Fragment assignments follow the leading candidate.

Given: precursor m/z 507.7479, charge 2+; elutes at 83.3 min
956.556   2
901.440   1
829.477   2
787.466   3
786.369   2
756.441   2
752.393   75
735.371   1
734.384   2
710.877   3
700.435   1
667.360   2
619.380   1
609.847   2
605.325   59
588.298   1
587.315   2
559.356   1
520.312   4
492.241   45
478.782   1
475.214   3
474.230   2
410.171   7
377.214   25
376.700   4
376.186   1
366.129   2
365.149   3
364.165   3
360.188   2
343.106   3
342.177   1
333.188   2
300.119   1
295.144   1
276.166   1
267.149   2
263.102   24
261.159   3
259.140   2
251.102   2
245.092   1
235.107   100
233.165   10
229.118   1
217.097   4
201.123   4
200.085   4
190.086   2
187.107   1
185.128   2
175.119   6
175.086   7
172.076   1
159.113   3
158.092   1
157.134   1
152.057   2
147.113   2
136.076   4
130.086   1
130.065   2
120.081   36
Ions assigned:
Imm-F 120.08
y1-NH3+ 158.09
y1+ 175.12
internal LD-CO 201.12
internal LD 229.12
internal FL-CO 233.17
a2+ 235.11
b2-H2O+ 245.09
y2-NH3+ 259.14
internal FL 261.16
b2+ 263.10
internal FF-CO 267.15
y2+ 276.17
internal FF 295.14
y3-NH3+ 360.19
internal FLD 376.19
y6++ 376.70
y3+ 377.21
b3+ 410.17
y4-H2O+ 474.23
y4-NH3+ 475.21
y4+ 492.24
y5-H2O+ 587.32
y5-NH3+ 588.30
y5+ 605.33
y6-H2O+ 734.38
y6-NH3+ 735.37
y6+ 752.39
Candidates, best first:
#1 DFFLDTTR (confident)
Mods: none
Theoretical neutral mass: 1013.4818 Da
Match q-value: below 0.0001
Protein: Uncharacterized protein (CHLRE_02g142206v5, A0A2K3E4D4)
Measured neutral mass: 1013.481 Da

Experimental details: Organism: Chlamydomonas reinhardtii. Experimental condition: material: soluble secretome of mating gametes; extract: SDS-PAGE gel slice, tryptic digest. The sample was digested using trypsin. Instrument used: Orbitrap Fusion.